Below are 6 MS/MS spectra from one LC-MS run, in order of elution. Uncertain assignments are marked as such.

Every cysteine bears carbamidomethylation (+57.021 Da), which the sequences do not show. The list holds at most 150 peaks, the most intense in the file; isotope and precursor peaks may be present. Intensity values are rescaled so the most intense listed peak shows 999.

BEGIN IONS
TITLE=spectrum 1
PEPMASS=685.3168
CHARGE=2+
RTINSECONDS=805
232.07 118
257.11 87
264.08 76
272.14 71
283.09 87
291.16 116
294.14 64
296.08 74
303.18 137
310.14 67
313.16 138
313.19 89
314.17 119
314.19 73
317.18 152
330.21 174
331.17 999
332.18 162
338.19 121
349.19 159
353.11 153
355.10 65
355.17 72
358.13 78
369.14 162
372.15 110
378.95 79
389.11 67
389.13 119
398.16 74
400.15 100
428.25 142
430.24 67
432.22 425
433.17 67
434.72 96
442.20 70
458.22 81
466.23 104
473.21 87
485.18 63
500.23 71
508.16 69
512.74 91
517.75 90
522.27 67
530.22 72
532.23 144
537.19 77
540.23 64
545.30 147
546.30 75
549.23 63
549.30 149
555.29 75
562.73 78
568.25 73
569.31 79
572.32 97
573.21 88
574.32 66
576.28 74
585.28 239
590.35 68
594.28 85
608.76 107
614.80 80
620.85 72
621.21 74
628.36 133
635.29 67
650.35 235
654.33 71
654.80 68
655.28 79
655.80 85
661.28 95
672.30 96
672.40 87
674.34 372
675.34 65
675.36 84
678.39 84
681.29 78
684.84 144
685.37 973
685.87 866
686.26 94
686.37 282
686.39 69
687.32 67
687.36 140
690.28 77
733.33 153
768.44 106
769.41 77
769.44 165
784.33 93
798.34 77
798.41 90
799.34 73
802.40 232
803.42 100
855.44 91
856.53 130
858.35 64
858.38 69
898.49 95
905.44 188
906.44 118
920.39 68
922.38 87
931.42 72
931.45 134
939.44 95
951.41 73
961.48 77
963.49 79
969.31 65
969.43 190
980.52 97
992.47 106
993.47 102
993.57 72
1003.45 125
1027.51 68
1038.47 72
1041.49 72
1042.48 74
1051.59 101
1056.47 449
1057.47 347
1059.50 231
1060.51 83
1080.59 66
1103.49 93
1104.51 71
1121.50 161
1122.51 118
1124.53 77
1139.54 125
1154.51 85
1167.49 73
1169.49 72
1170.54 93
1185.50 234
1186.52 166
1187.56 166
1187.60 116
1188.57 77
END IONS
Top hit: ALESGDM(ox)TTVW(ox)K
P(correct): 40%
Could also be: something unlisted, 60%
Peak annotations: 331.17 -> y2-H2O, 332.18 -> y2-H2O M+1, 349.19 -> y2, 430.24 -> y3-H2O, 458.22 -> b5, 549.30 -> y4, 650.35 -> y5, 858.38 -> b9-CH4SO, 922.38 -> b9, 951.41 -> y8-H2O, 969.43 -> y8, 992.47 -> y9-CH4SO, 993.47 -> y9-CH4SO M+1, 1003.45 -> b10-H2O, 1038.47 -> y9-H2O, 1056.47 -> y9, 1057.47 -> y9 M+1, 1121.50 -> y10-CH4SO, 1122.51 -> y10-CH4SO M+1, 1167.49 -> y10-H2O, 1185.50 -> y10

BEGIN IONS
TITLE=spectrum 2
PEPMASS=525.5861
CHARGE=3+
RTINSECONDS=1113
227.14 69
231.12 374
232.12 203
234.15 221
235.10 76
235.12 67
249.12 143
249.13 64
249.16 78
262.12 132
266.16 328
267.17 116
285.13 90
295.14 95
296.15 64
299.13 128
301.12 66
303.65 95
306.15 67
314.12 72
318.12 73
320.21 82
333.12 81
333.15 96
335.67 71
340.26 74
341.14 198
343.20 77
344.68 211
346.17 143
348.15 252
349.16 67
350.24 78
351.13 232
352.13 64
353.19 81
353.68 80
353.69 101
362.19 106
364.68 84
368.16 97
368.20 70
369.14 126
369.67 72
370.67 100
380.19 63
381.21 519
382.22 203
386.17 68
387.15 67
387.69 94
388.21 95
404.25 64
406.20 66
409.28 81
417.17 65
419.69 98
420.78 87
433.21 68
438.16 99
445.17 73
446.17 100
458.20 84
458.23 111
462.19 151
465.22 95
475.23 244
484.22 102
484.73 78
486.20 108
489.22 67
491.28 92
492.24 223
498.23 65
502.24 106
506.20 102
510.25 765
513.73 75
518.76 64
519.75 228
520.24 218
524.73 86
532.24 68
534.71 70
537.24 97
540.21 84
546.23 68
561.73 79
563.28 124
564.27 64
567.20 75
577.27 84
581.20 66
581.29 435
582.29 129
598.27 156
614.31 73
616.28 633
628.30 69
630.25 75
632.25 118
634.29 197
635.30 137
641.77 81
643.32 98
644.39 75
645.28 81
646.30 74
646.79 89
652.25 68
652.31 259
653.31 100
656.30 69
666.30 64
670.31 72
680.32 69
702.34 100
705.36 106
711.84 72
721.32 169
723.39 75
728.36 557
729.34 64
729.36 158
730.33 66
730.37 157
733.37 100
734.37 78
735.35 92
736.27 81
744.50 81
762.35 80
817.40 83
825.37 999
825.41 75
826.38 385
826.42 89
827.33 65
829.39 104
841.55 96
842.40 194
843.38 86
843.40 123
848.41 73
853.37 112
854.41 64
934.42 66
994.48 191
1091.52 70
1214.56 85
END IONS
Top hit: KHPD(-h2o)SSVNFAEFSK
P(correct): 35%
Could also be: KHPDSS(-h2o)VNFAEFSK, 20%; KHPDS(-h2o)SVNFAEFSK, 20%; something unlisted, 25%
Positional isomers that this scan does not fully resolve.
Peak annotations (top candidate): 234.15 -> y2, 235.12 -> internal-HP, 249.13 -> b2-NH3, 266.16 -> b2, 333.15 -> internal-NFA, 348.15 -> internal-FAE, 349.16 -> internal-FAE M+1, 364.68 -> y6^2, 369.14 -> internal-PD(-h2o)SS, 381.21 -> y3, 382.22 -> y3 M+1, 462.19 -> internal-NFAE, 489.22 -> b9-NH3^2, 492.24 -> y4-H2O, 510.25 -> y4, 563.28 -> y5-H2O, 564.27 -> y5-NH3, 581.29 -> y5, 582.29 -> y5 M+1, 598.27 -> y11-NH3^2, 616.28 -> b6-H2O, 634.29 -> b6, 646.30 -> y12-H2O^2, 646.79 -> y12-NH3^2, 705.36 -> a7, 728.36 -> y6, 729.36 -> y6 M+1, 733.37 -> b7, 734.37 -> b7 M+1, 825.37 -> y7-NH3, 826.38 -> y7-NH3 M+1, 829.39 -> b8-H2O, 842.40 -> y7, 843.40 -> y7 M+1, 994.48 -> b9

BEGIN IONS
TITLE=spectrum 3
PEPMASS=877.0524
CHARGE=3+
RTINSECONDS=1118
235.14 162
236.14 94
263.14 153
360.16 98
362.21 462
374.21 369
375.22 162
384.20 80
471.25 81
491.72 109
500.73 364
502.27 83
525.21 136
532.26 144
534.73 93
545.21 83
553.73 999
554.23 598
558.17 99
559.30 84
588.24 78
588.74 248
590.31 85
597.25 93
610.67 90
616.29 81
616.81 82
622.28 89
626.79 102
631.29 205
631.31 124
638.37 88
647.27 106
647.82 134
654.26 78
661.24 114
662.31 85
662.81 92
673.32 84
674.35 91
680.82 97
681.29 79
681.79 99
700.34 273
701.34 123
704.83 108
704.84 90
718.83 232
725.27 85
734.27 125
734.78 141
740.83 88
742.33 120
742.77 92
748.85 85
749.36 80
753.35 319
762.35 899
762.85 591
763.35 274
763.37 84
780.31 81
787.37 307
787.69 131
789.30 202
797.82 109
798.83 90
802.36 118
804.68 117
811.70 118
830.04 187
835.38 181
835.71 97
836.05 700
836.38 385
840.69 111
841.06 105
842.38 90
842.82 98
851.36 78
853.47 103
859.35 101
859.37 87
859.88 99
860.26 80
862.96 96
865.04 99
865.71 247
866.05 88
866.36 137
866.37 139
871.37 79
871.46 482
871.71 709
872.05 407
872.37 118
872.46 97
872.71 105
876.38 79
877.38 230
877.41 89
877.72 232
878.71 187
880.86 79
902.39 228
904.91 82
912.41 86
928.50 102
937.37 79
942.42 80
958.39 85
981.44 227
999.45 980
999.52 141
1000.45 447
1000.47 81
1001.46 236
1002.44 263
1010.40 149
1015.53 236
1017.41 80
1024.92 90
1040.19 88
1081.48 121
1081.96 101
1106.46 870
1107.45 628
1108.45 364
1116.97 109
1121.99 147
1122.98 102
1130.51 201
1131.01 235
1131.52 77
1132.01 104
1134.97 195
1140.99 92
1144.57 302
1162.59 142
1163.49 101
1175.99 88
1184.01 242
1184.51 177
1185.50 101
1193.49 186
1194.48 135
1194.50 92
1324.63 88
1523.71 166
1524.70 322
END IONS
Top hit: YVVISHTAGSFCNSP(ox)DSCEQQAR
P(correct): 40%
Could also be: something unlisted, 60%
Peak annotations: 235.14 -> a2, 263.14 -> b2, 362.21 -> b3, 374.21 -> y3, 375.22 -> y3 M+1, 502.27 -> y4, 545.21 -> y9-NH3^2, 553.73 -> y9^2, 554.23 -> y9^2 M+1, 588.24 -> y10-H2O^2, 588.74 -> y10-NH3^2, 597.25 -> y10^2, 631.31 -> y5, 654.26 -> y11^2, 718.83 -> b13^2, 725.27 -> y12-H2O^2, 734.27 -> y12^2, 753.35 -> b14-H2O^2, 762.35 -> b14^2, 762.85 -> b14^2 M+1, 763.35 -> b14^2 M+2, 842.82 -> y14-NH3^2, 853.47 -> b8-H2O, 871.46 -> b8, 928.50 -> b9, 1015.53 -> b10, 1106.46 -> y9, 1107.45 -> y9 M+1, 1108.45 -> y9 M+2, 1144.57 -> b11-H2O, 1162.59 -> b11, 1184.01 -> y21^2, 1184.51 -> y21^2 M+1, 1193.49 -> y10, 1194.48 -> y10 M+1, 1523.71 -> b14

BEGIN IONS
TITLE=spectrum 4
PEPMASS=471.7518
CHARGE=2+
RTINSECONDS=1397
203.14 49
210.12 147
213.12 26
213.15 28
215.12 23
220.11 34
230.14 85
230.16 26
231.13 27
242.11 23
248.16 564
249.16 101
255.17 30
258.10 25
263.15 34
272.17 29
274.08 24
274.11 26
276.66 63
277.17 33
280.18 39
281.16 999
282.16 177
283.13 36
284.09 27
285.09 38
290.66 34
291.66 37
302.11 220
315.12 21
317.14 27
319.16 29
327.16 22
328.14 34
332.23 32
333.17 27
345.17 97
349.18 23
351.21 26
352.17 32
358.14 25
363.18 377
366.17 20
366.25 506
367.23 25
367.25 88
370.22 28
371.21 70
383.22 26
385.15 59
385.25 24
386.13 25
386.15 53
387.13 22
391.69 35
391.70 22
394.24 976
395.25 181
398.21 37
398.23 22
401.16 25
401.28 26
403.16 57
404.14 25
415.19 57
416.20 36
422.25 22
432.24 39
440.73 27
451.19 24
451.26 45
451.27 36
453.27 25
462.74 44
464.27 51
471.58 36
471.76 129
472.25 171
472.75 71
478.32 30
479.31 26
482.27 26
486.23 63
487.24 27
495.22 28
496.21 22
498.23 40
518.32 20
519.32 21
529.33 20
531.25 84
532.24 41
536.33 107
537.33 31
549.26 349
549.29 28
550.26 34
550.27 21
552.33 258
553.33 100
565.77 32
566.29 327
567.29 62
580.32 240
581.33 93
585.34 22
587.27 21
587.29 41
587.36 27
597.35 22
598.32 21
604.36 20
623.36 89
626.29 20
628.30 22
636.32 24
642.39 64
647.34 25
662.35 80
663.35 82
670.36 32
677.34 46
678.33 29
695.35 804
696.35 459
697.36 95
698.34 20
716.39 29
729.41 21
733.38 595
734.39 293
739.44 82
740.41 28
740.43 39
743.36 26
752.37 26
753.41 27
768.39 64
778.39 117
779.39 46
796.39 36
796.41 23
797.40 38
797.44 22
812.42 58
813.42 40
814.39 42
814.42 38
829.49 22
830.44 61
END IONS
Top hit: no peptide assigned

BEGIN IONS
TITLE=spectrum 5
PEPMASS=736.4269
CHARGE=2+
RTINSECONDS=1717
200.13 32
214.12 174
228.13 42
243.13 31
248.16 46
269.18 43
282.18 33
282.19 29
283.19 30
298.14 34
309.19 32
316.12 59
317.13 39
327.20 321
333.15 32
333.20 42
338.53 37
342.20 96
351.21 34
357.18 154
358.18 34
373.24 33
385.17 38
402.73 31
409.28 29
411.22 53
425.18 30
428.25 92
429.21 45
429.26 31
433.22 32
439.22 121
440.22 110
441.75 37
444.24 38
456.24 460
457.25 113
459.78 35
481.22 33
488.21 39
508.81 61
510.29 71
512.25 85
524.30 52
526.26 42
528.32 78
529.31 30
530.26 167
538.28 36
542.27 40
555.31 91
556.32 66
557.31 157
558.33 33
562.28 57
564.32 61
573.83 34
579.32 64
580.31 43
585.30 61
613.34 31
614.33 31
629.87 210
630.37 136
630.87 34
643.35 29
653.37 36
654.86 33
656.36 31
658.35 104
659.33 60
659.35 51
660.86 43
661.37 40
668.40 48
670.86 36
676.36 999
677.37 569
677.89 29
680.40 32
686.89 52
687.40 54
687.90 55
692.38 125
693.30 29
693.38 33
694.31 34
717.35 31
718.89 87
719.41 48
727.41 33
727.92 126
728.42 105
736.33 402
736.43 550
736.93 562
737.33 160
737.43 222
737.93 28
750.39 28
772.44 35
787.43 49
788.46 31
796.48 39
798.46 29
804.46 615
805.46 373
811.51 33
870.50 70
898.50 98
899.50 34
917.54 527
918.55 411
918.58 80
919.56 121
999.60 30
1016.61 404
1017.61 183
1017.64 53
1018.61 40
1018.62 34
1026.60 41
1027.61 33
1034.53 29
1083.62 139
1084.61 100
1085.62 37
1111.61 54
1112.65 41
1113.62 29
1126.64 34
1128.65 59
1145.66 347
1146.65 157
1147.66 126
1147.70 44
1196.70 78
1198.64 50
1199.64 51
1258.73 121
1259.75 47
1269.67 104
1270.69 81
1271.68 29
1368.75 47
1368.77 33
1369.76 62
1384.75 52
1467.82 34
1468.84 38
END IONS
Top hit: VNLEVIKPW(diox)ITK
P(correct): 90%
Theoretical neutral mass: 1470.8446 Da; Source protein: Serine/arginine repetitive matrix protein 1 (Srrm1, Q52KI8)
Peak annotations: 214.12 -> b2, 228.13 -> internal-NL, 248.16 -> y2, 309.19 -> b3-H2O, 327.20 -> b3, 357.18 -> internal-NLE, 402.73 -> y6^2, 428.25 -> a4, 439.22 -> b4-NH3, 456.24 -> b4, 457.25 -> b4 M+1, 508.81 -> y8^2, 530.26 -> internal-PW(diox)IT, 538.28 -> b5-NH3, 555.31 -> b5, 556.32 -> b5 M+1, 562.28 -> y4-NH3, 564.32 -> y9-H2O^2, 579.32 -> y4, 629.87 -> y10^2, 630.37 -> y10^2 M+1, 630.87 -> y10^2 M+2, 654.86 -> b11-NH3^2, 658.35 -> y5-H2O, 659.33 -> y5-NH3, 659.35 -> y5-H2O M+1, 668.40 -> b6, 676.36 -> y5, 677.37 -> y5 M+1, 677.89 -> y11-H2O^2, 686.89 -> y11^2, 727.41 -> precursor-H2O^2, 727.92 -> precursor-NH3^2, 728.42 -> precursor-NH3^2 M+1, 736.43 -> precursor^2, 736.93 -> precursor^2 M+1, 737.43 -> precursor^2 M+2, 737.93 -> precursor^2 M+3, 787.43 -> y6-NH3, 796.48 -> b7, 804.46 -> y6, 805.46 -> y6 M+1, 917.54 -> y7, 918.55 -> y7 M+1, 919.56 -> y7 M+2, 999.60 -> y8-NH3, 1016.61 -> y8, 1017.61 -> y8 M+1, 1018.61 -> y8 M+2, 1083.62 -> a9, 1111.61 -> b9, 1128.65 -> y9-NH3, 1145.66 -> y9, 1146.65 -> y9 M+1, 1147.66 -> y9 M+2, 1258.73 -> y10, 1259.75 -> y10 M+1

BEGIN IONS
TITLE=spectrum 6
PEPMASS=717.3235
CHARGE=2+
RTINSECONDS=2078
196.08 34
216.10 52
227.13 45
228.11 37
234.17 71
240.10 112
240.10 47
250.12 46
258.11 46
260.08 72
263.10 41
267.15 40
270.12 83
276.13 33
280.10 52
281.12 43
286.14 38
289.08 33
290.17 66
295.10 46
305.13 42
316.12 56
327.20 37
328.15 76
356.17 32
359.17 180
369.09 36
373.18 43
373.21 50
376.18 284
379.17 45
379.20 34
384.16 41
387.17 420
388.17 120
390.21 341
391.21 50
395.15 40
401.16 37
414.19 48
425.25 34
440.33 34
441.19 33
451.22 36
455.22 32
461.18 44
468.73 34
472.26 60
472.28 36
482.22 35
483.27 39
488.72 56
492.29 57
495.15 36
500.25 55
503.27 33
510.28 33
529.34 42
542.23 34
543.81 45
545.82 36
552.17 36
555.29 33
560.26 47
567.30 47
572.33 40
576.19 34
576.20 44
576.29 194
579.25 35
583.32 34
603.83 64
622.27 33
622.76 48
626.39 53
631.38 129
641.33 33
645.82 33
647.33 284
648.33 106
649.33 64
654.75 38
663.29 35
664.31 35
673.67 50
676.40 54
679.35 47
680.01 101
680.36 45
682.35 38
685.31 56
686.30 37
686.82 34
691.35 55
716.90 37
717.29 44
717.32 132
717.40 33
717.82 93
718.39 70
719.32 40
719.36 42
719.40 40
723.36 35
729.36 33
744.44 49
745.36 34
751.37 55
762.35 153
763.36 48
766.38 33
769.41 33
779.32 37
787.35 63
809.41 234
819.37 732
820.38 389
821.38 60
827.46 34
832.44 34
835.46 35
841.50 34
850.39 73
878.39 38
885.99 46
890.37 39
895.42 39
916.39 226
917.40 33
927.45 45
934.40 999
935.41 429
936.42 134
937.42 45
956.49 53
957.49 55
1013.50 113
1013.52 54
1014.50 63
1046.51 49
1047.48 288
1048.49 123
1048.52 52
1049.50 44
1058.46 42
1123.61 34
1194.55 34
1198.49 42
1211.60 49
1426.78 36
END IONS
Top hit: (pyro)-EQFLDGDAWTNR
P(correct): 75%
Could also be: something unlisted, 25%
Peak annotations: 216.10 -> internal-TN, 240.10 -> b2, 286.14 -> internal-LDG, 359.17 -> a3, 373.18 -> y3-NH3, 376.18 -> internal-FLD, 387.17 -> b3, 388.17 -> b3 M+1, 390.21 -> y3, 391.21 -> y3 M+1, 472.26 -> a4, 500.25 -> b4, 576.29 -> y4, 647.33 -> y5, 648.33 -> y5 M+1, 649.33 -> y5 M+2, 762.35 -> y6, 819.37 -> y7, 820.38 -> y7 M+1, 821.38 -> y7 M+2, 916.39 -> y8-H2O, 917.40 -> y8-H2O M+1, 934.40 -> y8, 935.41 -> y8 M+1, 936.42 -> y8 M+2, 937.42 -> y8 M+3, 1047.48 -> y9, 1048.49 -> y9 M+1, 1194.55 -> y10

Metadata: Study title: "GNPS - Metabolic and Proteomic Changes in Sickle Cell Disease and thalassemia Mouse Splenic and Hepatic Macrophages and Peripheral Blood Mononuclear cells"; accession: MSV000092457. The sample is from Mus musculus. Recorded for this sample: material: spleen macrophages; health: beta-thalassemia; genotype: Hbbth3/+ (heterozygous beta1/beta2 globin deletion). Protease used: trypsin. The instrument in this experiment was timsTOF Pro 2.